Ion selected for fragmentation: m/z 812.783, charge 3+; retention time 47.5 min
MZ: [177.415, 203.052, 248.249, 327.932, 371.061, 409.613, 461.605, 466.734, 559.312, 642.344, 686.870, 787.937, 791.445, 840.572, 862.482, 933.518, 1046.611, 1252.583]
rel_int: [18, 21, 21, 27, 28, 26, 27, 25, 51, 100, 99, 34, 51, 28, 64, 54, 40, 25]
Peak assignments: 862.482 = y8 | 933.518 = y9 | 791.445 = y7 | 1046.611 = y10
Sequences that fit:
- VPMNTVPPPALTTALAAFATTPVR	possible, 60%

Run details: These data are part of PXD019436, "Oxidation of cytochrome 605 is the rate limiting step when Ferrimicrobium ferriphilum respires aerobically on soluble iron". Organism(s): Ferrimicrobium acidiphilum DSM 19497. Conditions of this sample: strain: DSM 19497; material: cells. For digestion, trypsin was used. Instrument used: Orbitrap Fusion. Fragmentation used: HCD.